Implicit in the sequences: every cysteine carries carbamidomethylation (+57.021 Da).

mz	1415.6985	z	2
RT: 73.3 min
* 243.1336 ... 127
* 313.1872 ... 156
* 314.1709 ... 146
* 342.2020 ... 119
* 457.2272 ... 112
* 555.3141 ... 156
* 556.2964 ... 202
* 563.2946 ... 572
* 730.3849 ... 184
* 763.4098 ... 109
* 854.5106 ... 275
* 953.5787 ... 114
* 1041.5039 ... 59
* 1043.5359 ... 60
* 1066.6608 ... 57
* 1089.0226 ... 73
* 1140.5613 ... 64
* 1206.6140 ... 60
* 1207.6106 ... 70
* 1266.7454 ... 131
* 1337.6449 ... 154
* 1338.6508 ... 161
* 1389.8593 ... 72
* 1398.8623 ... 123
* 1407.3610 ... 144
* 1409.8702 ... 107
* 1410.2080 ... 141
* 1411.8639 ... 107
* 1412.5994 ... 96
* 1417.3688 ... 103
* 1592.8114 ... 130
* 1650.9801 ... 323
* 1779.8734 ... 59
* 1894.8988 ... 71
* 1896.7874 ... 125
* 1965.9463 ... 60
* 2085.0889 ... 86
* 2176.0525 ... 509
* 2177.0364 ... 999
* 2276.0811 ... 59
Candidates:
1. VNVIEVPNADADAALMAEYIGQ(+0.98)QLER (unlikely, 15%)
2. VNVIEVPNADADAALMAEYIGQQ(+0.98)LER (unlikely, 15%)
3. VNVIEVPN(+0.98)ADADAALMAEYIGQQLER (unlikely, 5%)
The doubt is over which residue is modified.
Observed mass: 2829.382 Da
Annotation for the leading candidate:
* 243.1336 ... 127 <?>
* 313.1872 ... 156 <b3>
* 314.1709 ... 146 <?>
* 342.2020 ... 119 <?>
* 457.2272 ... 112 <?>
* 555.3141 ... 156 <b5>
* 556.2964 ... 202 <?>
* 563.2946 ... 572 <?>
* 730.3849 ... 184 <?>
* 763.4098 ... 109 <?>
* 854.5106 ... 275 <?>
* 953.5787 ... 114 <?>
* 1041.5039 ... 59 <?>
* 1043.5359 ... 60 <?>
* 1066.6608 ... 57 <?>
* 1089.0226 ... 73 <y20^2+>
* 1140.5613 ... 64 <?>
* 1206.6140 ... 60 <?>
* 1207.6106 ... 70 <y10>
* 1266.7454 ... 131 <?>
* 1337.6449 ... 154 <?>
* 1338.6508 ... 161 <y11>
* 1389.8593 ... 72 <?>
* 1398.8623 ... 123 <?>
* 1407.3610 ... 144 <?>
* 1409.8702 ... 107 <?>
* 1410.2080 ... 141 <?>
* 1411.8639 ... 107 <?>
* 1412.5994 ... 96 <?>
* 1417.3688 ... 103 <?>
* 1592.8114 ... 130 <?>
* 1650.9801 ... 323 <?>
* 1779.8734 ... 59 <y16>
* 1894.8988 ... 71 <y17>
* 1896.7874 ... 125 <?>
* 1965.9463 ... 60 <y18>
* 2085.0889 ... 86 <?>
* 2176.0525 ... 509 <?>
* 2177.0364 ... 999 <y20>
* 2276.0811 ... 59 <y21>

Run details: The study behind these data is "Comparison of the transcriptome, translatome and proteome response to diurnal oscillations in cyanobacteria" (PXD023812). Organism(s): Synechocystis sp. PCC 6803 substr. GT-I. Sample conditions: strain: PCC 6803 substrain GT-I; material: cells; medium: BG-11; setting: turbidostat photobioreactor, artificial day-night light regime, 7% CO2. The digest was prepared with trypsin. Spectra were recorded on Q Exactive HF using HCD fragmentation.